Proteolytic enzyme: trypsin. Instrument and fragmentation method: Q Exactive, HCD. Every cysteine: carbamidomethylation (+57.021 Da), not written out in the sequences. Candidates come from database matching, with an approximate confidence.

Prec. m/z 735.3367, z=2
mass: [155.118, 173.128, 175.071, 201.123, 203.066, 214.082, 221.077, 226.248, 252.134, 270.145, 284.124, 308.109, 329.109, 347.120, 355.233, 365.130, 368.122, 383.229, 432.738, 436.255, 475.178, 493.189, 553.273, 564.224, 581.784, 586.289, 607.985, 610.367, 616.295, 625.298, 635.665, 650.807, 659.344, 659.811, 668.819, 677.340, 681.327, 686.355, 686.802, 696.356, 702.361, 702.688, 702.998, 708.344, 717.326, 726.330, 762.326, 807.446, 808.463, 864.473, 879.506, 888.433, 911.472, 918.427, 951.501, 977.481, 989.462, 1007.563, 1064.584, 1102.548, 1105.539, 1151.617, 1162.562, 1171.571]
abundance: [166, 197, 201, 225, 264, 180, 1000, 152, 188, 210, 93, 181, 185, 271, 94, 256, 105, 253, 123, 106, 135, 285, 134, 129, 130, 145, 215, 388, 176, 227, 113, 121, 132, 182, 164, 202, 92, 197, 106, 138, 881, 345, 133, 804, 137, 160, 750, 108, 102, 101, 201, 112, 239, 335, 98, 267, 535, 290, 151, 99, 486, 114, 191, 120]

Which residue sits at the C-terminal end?
Aspartate (D).

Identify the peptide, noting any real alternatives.
LSS[Phospho]IARPTAQGSSD
Reliability: almost certain, 98%

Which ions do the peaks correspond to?
- 221.077: y2
- 308.109: y3
- 365.130: y4
- 493.189: y5
- 564.224: y6
- 762.326: y8
- 918.427: y9
- 989.462: y10
- 1102.548: y11
- 201.123: b2
- 368.122: b3
- 708.344: b6
- 977.481: b9
- 1105.539: b10
- 553.273: b10++
- 1162.562: b11
- 581.784: b11++
- 625.298: b12++
- 668.819: b13++
- 203.066: y2-H2O
- 347.120: y4-H2O
- 475.178: y5-H2O
- 1171.571: y12-H3PO4
- 586.289: y12-H3PO4++
- 270.145: b3-H3PO4
- 383.229: b4-H3PO4
- 610.367: b6-H3PO4
- 808.463: b8-H3PO4
- 888.433: b8-H2O
- 879.506: b9-H3PO4
- 1007.563: b10-H3PO4
- 1064.584: b11-H3PO4
- 1151.617: b12-H3PO4
- 616.295: b12-H2O++
- 659.811: b13-H2O++
- 173.128: a2
- 726.330: p-H2O++
- 175.071: SS internal